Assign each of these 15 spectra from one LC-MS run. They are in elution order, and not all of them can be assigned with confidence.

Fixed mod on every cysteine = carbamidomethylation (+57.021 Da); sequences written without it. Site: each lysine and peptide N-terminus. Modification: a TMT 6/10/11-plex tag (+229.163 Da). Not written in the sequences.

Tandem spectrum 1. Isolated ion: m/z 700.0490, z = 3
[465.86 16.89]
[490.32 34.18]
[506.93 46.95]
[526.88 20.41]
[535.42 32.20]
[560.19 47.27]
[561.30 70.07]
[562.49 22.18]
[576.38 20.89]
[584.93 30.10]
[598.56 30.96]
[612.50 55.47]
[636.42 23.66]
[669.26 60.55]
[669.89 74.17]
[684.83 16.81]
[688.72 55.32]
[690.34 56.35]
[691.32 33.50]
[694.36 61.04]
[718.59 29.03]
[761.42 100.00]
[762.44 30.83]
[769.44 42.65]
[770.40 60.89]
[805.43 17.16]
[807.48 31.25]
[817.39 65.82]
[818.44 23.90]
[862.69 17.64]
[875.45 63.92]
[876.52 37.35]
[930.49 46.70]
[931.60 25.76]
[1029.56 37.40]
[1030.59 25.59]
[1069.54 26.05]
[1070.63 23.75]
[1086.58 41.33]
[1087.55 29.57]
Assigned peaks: 465.86 [b8++]; 490.32 [y2]; 535.42 [y8++]; 560.19 [b4]; 561.30 [y3]; 562.49 [y3 M+1]; 584.93 [y9++]; 612.50 [b11++]; 669.26 [b12++]; 690.34 [y4]; 694.36 [precursor-H2O+++]; 761.42 [y5]; 762.44 [y5 M+1]; 769.44 [b14++]; 770.40 [y13++]; 817.39 [b7]; 818.44 [b7 M+1]; 875.45 [y6]; 876.52 [y6 M+1]; 930.49 [b8]; 931.60 [b8 M+1]; 1029.56 [b9]; 1030.59 [b9 M+1]; 1069.54 [y8]; 1086.58 [b10]; 1087.55 [b10 M+1]
Putative peptide: ASGN[Deamidated]SAVIVGHNAEANK, probable
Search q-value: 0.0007; Precursor neutral mass: 2097.125 Da; Stretches of unproven order: A1-N4, S5-V7, N16-K17

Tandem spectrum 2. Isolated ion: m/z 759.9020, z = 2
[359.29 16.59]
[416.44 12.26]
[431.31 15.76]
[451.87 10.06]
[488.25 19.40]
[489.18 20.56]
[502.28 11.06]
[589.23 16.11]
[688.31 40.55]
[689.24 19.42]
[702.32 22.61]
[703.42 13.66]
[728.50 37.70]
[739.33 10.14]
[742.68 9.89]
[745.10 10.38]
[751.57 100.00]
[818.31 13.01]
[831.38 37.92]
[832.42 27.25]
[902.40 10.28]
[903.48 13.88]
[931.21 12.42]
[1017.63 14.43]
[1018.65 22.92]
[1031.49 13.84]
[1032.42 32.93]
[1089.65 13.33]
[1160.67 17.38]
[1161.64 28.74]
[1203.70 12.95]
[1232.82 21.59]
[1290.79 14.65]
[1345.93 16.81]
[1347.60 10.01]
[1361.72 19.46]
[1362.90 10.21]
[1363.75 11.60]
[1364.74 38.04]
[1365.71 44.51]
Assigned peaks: 359.29 [y3]; 431.31 [b2]; 488.25 [y4]; 502.28 [b3]; 589.23 [b4]; 688.31 [y6]; 689.24 [y6 M+1]; 702.32 [b5]; 831.38 [b6]; 902.40 [b7]; 1017.63 [y9]; 1031.49 [b8]; 1160.67 [b9]
Putative peptide: SNASIEAEEALR, confident
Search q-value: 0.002; Precursor neutral mass: 1517.789 Da; Peptide ends: one end was not made by the enzyme; Stretches of unproven order: S1-N2, A10-R12

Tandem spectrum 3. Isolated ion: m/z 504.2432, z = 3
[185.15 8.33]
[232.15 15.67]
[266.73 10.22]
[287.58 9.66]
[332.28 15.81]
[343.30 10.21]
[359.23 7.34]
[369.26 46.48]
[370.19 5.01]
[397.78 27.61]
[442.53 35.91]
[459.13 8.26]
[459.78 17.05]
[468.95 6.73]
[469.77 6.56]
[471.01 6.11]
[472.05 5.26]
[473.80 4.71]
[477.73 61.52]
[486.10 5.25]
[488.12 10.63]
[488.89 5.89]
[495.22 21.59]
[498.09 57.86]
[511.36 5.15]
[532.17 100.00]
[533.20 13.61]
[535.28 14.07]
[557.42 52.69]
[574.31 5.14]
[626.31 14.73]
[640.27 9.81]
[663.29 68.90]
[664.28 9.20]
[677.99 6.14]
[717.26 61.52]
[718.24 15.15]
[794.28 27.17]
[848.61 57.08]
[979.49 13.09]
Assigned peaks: 185.15 [y3++]; 232.15 [y2]; 266.73 [y4++]; 332.28 [y5++]; 343.30 [b1]; 359.23 [b4++]; 369.26 [y3]; 370.19 [y3 M+1]; 397.78 [y6++]; 442.53 [b2]; 477.73 [y7++]; 532.17 [y4]; 533.20 [y4 M+1]; 535.28 [y8++]; 557.42 [b3]; 640.27 [b8++]; 663.29 [y5]; 664.28 [y5 M+1]; 794.28 [y6]; 979.49 [b6]
Putative peptide: LVN[Deamidated]CMMYHGR, confident
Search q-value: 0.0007; Precursor neutral mass: 1509.708 Da; Stretches of unproven order: G9-R10

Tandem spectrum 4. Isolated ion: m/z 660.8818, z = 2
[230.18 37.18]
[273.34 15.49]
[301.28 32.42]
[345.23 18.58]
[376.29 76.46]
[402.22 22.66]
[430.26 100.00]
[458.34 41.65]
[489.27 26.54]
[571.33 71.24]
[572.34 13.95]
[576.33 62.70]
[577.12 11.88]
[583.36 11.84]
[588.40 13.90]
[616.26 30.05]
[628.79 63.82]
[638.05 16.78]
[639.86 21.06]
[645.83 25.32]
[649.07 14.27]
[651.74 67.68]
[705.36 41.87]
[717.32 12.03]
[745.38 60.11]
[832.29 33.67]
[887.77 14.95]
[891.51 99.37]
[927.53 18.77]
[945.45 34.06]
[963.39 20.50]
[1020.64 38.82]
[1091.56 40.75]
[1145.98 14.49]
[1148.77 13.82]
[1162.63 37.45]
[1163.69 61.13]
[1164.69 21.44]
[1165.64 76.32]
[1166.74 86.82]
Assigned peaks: 273.34 [a1]; 301.28 [b1]; 376.29 [y1]; 402.22 [a2]; 430.26 [b2]; 489.27 [y2]; 576.33 [y3]; 588.40 [a3]; 616.26 [b3]; 651.74 [precursor-H2O++]; 705.36 [y4]; 717.32 [a4]; 745.38 [b4]; 832.29 [b5]; 891.51 [y5]; 927.53 [b6-H2O]; 945.45 [b6]; 1020.64 [y6]
Putative peptide: AQ[Deamidated]WESIK, confident
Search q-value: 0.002; Precursor neutral mass: 1319.749 Da; Stretches of unproven order: none

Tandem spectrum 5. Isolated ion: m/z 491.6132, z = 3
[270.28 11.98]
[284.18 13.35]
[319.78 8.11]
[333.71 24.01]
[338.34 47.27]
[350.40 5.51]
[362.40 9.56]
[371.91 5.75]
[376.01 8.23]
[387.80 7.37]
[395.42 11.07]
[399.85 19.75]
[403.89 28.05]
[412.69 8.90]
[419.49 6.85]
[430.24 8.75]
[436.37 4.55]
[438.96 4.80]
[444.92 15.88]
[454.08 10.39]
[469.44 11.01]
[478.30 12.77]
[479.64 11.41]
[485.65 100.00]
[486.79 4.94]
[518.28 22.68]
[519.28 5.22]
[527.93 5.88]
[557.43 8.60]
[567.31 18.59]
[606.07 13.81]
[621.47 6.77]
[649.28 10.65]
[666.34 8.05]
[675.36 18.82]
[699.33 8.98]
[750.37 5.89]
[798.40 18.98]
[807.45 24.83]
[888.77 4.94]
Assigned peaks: 284.18 [b3++]; 333.71 [b4++]; 362.40 [b5++]; 376.01 [y6++]; 412.69 [b6++]; 469.44 [b7-H2O++]; 478.30 [b7++]; 485.65 [precursor-H2O+++]; 518.28 [y4]; 519.28 [y4 M+1]; 527.93 [b8++]; 567.31 [b3]; 606.07 [b9++]; 649.28 [y5]; 666.34 [b4]; 750.37 [y6]; 807.45 [y7]
Putative peptide: HSLVGTMVRPF, confident
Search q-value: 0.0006; Precursor neutral mass: 1471.818 Da; Peptide ends: one end was not made by the enzyme; Stretches of unproven order: H1-L3, P10-F11

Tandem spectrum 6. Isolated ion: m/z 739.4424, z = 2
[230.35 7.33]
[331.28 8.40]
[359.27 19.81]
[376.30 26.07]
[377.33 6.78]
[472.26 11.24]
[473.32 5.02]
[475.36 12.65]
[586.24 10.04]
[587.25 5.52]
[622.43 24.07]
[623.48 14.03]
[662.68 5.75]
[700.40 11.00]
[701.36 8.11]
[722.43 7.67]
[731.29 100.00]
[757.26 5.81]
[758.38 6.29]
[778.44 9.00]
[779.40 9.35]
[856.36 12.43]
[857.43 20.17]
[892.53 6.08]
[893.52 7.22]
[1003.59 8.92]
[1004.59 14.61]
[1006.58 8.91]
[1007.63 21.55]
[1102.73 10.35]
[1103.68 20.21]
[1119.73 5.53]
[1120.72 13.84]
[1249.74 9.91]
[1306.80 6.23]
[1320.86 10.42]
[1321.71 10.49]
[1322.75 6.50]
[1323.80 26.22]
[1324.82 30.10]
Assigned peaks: 331.28 [a1]; 359.27 [b1]; 376.30 [y1]; 377.33 [y1 M+1]; 472.26 [b2]; 475.36 [y2]; 586.24 [b3]; 622.43 [y3]; 700.40 [b4]; 731.29 [precursor-NH3++]; 778.44 [y5]; 856.36 [b6]; 892.53 [y6]; 1003.59 [b7]; 1006.58 [y7]; 1102.73 [b8 or y8-NH3]; 1119.73 [y8]
Putative peptide: Q[Deamidated]INNGVFVK, confident
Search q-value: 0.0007; Precursor neutral mass: 1476.870 Da; Stretches of unproven order: G5-V6

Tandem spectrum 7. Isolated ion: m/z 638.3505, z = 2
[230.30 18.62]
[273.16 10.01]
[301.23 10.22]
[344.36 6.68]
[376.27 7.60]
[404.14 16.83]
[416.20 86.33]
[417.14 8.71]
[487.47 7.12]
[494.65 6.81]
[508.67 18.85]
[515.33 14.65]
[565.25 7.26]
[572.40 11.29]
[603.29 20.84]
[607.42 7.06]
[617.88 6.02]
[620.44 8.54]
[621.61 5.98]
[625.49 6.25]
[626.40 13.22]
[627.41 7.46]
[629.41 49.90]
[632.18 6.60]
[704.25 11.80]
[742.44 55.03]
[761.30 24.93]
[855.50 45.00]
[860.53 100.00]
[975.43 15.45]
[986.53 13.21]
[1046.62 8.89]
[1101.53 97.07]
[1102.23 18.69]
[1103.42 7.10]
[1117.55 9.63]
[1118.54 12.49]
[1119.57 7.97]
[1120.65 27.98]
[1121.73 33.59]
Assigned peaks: 273.16 [a1]; 301.23 [b1]; 404.14 [y3-NH3]; 416.20 [b2]; 417.14 [b2 M+1]; 487.47 [a3]; 515.33 [b3]; 572.40 [b4]; 704.25 [y6]; 742.44 [b6]; 761.30 [y7]; 855.50 [b7]; 860.53 [y8]; 975.43 [y9]; 986.53 [b8]; 1101.53 [b9]
Putative peptide: ADVGGLIMDR, confident
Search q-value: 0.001; Precursor neutral mass: 1274.686 Da; Peptide ends: one end was not made by the enzyme; Stretches of unproven order: G5-L6

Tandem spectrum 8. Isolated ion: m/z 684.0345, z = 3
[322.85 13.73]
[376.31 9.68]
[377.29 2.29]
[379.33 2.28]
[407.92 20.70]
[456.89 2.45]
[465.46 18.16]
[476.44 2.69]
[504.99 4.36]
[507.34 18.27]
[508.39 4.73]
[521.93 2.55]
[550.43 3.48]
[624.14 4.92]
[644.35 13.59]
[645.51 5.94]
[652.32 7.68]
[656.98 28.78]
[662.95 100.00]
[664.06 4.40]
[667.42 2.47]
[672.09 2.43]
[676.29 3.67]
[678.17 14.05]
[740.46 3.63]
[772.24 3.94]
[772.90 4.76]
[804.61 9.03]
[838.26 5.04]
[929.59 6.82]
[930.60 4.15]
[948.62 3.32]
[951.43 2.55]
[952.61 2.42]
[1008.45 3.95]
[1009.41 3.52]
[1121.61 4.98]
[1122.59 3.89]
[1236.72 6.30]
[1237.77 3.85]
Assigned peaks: 322.85 [y3++]; 376.31 [y1]; 377.29 [y1 M+1]; 379.33 [y4++]; 407.92 [y5++]; 465.46 [y6++]; 504.99 [b7++]; 507.34 [y2]; 508.39 [y2 M+1]; 521.93 [y7++]; 550.43 [y8++]; 624.14 [y9++]; 644.35 [y3]; 645.51 [y3 M+1]; 676.29 [b4]; 678.17 [precursor-H2O+++]; 740.46 [y4-NH3]; 804.61 [b5]; 838.26 [b13++]; 929.59 [y6]; 930.60 [y6 M+1]; 951.43 [b6]; 1008.45 [b7]; 1121.61 [b8]; 1122.59 [b8 M+1]; 1236.72 [b9]; 1237.77 [b9 M+1]
Putative peptide: DM[Oxidation]LAQFGLN[Deamidated]GIHMK, confident
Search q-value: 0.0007; Precursor neutral mass: 2049.082 Da; Stretches of unproven order: D1-A4

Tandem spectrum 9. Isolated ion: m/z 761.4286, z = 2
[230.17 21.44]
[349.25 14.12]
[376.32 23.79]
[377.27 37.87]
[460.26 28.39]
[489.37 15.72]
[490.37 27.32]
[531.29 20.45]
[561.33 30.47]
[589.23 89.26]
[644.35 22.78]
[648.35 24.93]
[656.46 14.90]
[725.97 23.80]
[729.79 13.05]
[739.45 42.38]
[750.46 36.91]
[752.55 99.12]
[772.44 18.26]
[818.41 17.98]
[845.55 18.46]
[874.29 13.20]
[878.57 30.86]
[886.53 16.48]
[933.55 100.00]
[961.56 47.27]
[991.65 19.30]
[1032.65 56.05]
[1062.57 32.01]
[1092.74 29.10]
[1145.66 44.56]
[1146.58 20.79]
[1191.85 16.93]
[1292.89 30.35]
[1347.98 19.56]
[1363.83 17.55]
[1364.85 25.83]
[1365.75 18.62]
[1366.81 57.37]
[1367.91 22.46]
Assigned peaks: 349.25 [a1]; 377.27 [b1]; 460.26 [y4]; 490.37 [b2]; 561.33 [b3]; 589.23 [y5]; 648.35 [b4]; 752.55 [precursor-H2O++]; 818.41 [b6]; 933.55 [b7]; 961.56 [y9]; 1032.65 [y10]; 1062.57 [b8]; 1145.66 [y11]
Putative peptide: FLASGLDQ[Deamidated]TLAR, confident
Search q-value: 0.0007; Precursor neutral mass: 1520.843 Da; Stretches of unproven order: G5-L6, T9-R12

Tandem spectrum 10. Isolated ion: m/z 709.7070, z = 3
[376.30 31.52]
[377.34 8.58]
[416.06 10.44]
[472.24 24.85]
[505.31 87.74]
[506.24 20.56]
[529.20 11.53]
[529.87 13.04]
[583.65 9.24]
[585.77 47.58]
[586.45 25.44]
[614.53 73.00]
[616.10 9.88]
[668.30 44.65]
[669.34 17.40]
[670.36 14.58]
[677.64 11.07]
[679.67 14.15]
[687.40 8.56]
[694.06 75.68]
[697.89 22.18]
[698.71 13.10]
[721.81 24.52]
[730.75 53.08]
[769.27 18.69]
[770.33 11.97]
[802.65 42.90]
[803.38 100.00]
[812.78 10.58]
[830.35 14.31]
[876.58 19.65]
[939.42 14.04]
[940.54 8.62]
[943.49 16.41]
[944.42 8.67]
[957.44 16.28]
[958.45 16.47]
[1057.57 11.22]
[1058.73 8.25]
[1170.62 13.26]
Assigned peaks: 376.30 [y1]; 377.34 [y1 M+1]; 472.24 [b7++]; 505.31 [y2]; 506.24 [y2 M+1]; 529.20 [b8++]; 585.77 [b9++]; 614.53 [b10++]; 668.30 [y3]; 669.34 [y3 M+1]; 679.67 [b11++]; 730.75 [b12++]; 769.27 [y4]; 770.33 [y4 M+1]; 830.35 [b6]; 876.58 [b14++]; 939.42 [y6-H2O]; 940.54 [y6-H2O M+1]; 943.49 [b7]; 944.42 [b7 M+1]; 957.44 [y6]; 1057.57 [b8]; 1058.73 [b8 M+1]; 1170.62 [b9]
Putative peptide: DDGVN[Deamidated]VINIGMTYEK, probable
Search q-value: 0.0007; Precursor neutral mass: 2126.099 Da; Stretches of unproven order: D1-V6

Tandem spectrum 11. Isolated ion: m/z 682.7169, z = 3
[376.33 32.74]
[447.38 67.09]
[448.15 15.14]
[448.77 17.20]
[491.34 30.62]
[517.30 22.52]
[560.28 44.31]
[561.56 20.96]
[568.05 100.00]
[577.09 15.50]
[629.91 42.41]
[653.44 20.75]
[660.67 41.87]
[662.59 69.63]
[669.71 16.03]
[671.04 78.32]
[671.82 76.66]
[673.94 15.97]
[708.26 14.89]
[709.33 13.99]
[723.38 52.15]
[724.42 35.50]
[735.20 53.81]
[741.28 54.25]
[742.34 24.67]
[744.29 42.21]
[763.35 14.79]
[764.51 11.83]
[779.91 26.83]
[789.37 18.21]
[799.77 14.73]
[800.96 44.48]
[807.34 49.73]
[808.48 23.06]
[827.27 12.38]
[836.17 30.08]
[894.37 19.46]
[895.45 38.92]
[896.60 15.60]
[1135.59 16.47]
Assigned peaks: 376.33 [y1]; 447.38 [y2]; 560.28 [y3]; 577.09 [y9++ or b9++]; 653.44 [b11-H2O++]; 662.59 [b11++]; 669.71 [y11++]; 708.26 [b4]; 723.38 [y4]; 744.29 [b12++]; 789.37 [b5-H2O]; 807.34 [b5]; 808.48 [b5 M+1]; 836.17 [b14++ or y5]; 894.37 [b6]; 1135.59 [y9-NH3 or b9-H2O]
Putative peptide: M[Oxidation]LAFVSGSN[Deamidated]GIYLAK, probable
Precursor neutral mass: 2045.129 Da; Stretches of unproven order: M1-F4, G7-I11

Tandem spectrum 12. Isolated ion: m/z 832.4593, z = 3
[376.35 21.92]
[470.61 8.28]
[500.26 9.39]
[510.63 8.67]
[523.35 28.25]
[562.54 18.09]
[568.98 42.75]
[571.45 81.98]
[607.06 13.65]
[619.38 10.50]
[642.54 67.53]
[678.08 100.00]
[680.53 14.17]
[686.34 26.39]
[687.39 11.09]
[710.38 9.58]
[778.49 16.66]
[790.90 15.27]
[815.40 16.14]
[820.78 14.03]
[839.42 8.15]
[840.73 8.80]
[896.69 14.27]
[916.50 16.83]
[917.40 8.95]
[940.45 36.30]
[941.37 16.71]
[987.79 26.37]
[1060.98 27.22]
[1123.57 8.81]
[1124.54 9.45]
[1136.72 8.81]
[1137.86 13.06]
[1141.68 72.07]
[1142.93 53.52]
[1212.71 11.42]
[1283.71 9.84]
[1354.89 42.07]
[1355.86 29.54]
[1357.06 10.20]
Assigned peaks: 376.35 [y1]; 500.26 [b3]; 523.35 [y2]; 568.98 [b9++]; 571.45 [y8++]; 607.06 [y9++]; 642.54 [b10++]; 678.08 [b11++]; 680.53 [y10++]; 686.34 [y3]; 687.39 [y3 M+1]; 710.38 [b5]; 778.49 [y12++]; 790.90 [b14++]; 815.40 [y4]; 839.42 [b6]; 896.69 [b16-H2O++]; 916.50 [y5]; 917.40 [y5 M+1]; 940.45 [b7]; 941.37 [b7 M+1]; 1060.98 [b18++]; 1123.57 [y8-H2O]; 1124.54 [y8-NH3]; 1136.72 [b9]; 1141.68 [y8]; 1212.71 [y9]; 1283.71 [b10]; 1354.89 [b11]; 1355.86 [b11 M+1]
Putative peptide: AQAPLETPVFAPGATEYFK, confident
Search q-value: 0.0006; Precursor neutral mass: 2494.356 Da; Peptide ends: one end was not made by the enzyme; Stretches of unproven order: A1-A3, P4-L5, P8-V9, P12-A14

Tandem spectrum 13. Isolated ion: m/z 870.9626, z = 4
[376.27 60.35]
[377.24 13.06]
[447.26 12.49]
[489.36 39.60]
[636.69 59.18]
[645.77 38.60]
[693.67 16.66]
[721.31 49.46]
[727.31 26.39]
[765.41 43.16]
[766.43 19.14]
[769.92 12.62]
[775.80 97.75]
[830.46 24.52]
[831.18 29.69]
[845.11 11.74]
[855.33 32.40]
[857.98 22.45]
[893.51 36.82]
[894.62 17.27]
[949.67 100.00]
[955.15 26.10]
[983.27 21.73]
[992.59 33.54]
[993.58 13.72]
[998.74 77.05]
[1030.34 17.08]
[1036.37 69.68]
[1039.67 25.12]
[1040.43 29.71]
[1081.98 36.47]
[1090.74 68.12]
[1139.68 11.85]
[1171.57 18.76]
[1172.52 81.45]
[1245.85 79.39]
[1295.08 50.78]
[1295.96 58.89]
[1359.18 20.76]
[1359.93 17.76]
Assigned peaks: 376.27 [y1]; 377.24 [y1 M+1]; 447.26 [y5++]; 489.36 [y2]; 765.41 [y4]; 766.43 [y4 M+1]; 893.51 [y5]; 894.62 [y5 M+1]; 983.27 [b17++ or y15++]; 992.59 [y6]; 993.58 [y6 M+1]; 1039.67 [b18++]; 1139.68 [y7]; 1171.57 [b20++]; 1295.08 [b22++]; 1359.18 [b23++]
Putative peptide: GQTW[Trp->Kynurenin]GGSLIRPEATGYGLTYFVQEM[Oxidation]LK, unlikely
Precursor neutral mass: 3479.821 Da

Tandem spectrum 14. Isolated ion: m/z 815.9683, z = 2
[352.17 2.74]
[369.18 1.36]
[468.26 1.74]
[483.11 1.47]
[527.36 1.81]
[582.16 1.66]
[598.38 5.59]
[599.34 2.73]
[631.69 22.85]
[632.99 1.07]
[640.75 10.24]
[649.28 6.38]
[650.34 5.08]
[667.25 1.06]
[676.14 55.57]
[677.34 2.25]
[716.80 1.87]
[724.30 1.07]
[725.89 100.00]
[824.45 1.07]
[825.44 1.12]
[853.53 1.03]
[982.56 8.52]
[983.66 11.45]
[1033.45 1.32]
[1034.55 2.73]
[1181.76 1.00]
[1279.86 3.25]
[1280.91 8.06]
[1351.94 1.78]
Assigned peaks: 352.17 [y3]; 527.36 [b3]; 598.38 [b4]; 599.34 [b4 M+1]; 649.28 [y6]; 824.45 [b6]; 982.56 [b8]; 1279.86 [b11]
Putative peptide: LLAAPESAPTVAVY, probable
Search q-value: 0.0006; Precursor neutral mass: 1629.922 Da; Peptide ends: one end was not made by the enzyme; Stretches of unproven order: L1-A3, P5-E6, S7-A8, P9-V11, A12-Y14

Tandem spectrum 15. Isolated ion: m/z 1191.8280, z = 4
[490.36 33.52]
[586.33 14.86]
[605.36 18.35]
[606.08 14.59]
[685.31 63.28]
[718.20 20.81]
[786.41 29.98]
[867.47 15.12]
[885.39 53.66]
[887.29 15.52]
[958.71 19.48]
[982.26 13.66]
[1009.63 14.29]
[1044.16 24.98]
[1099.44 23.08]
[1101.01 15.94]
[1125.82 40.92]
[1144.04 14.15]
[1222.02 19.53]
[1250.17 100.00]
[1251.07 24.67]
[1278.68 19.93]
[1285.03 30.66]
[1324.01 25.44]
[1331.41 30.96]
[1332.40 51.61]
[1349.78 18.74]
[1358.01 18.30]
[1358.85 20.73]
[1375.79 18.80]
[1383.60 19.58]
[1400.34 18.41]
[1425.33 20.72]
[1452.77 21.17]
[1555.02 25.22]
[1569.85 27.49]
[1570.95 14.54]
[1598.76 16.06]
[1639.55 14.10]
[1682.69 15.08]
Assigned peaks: 490.36 [y2]; 586.33 [b3]; 605.36 [y3]; 685.31 [b4]; 718.20 [y4]; 867.47 [b6-H2O]; 885.39 [b6]; 958.71 [b15++]; 1099.44 [y18++]; 1278.68 [y9]; 1331.41 [y22++]; 1383.60 [b23-H2O++]; 1425.33 [y24++]; 1452.77 [b11-H2O]; 1569.85 [b12]; 1570.95 [b12 M+1]
Putative peptide: N[Deamidated]QLVSLSEQQLVDCATSYGNEGCNGGLMTEGIQYVIDNK, possible; or NQ[Deamidated]LVSLSEQQLVDCATSYGNEGCNGGLMTEGIQYVIDNK, unlikely
Precursor neutral mass: 4763.283 Da

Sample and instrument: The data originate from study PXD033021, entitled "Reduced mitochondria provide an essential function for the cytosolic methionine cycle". The sample originates from Paratrimastix pyriformis. Experimental condition: material: cells; tmt channels: differential centrifugation subcellular fractions (LOPIT). Proteolytic enzyme: trypsin. Fragmentation was carried out by CID, with Orbitrap Fusion as the instrument. Fragment m/z values are accurate only to about 0.5.